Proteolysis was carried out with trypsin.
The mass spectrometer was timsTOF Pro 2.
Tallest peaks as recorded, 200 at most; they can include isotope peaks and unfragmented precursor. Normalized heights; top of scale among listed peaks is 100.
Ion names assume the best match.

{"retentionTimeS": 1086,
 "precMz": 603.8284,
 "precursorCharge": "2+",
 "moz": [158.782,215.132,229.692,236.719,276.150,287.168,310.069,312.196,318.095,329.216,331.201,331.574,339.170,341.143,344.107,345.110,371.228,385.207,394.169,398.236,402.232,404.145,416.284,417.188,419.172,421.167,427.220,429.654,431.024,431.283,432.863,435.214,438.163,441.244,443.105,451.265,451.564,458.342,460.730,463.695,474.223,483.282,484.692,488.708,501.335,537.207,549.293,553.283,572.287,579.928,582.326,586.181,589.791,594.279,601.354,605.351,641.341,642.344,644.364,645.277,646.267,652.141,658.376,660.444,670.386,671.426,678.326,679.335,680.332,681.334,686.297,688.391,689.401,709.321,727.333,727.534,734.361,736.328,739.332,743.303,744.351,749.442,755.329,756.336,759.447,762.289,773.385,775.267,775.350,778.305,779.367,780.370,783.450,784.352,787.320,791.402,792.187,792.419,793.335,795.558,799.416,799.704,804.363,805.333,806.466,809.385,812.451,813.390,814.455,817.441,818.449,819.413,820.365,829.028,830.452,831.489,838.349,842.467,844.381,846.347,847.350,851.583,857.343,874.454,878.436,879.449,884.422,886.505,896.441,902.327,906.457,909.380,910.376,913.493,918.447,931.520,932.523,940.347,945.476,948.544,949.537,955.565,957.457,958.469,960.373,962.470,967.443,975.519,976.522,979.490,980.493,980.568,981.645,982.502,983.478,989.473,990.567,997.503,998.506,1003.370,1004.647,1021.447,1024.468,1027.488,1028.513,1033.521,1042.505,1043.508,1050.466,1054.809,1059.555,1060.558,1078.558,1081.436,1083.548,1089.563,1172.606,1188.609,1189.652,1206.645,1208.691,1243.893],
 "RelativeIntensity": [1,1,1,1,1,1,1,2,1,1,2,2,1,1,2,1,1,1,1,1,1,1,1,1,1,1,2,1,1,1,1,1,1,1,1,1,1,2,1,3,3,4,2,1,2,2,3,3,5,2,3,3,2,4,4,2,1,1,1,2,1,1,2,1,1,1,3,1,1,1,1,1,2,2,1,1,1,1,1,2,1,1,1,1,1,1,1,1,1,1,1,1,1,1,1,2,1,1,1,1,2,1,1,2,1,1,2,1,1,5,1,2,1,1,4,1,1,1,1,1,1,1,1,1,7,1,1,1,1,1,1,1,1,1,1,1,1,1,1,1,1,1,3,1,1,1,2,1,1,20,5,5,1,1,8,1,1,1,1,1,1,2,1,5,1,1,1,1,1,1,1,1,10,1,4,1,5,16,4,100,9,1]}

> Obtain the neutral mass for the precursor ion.
1205.642 Da [(m/z − 1.00728) × 2].

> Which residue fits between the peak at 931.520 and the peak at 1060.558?
A difference of 129.038 is observed; it matches glutamate (E), residue mass 129.043.

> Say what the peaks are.
276.150 → y2
312.196 → b3-17
329.216 → b3
398.236 → b4-18
549.293 → y5
641.341 → b6-17
658.376 → b6
678.326 → y6
679.335 → y6+i
773.385 → y7-18
791.402 → y7
812.451 → b8-18
830.452 → b8
878.436 → y8
913.493 → b9-18
931.520 → b9
932.523 → b9+i
962.470 → y9-17
979.490 → y9
980.493 → y9+i
1060.558 → b10
1078.558 → y10
1206.645 → prec

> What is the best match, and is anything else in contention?
  KVTSLETATEK	confident, 99%

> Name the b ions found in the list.
b3, b6, b8, b9 and b10.

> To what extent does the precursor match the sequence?
theoretical_mz=603.8324; error=-6.7 ppm.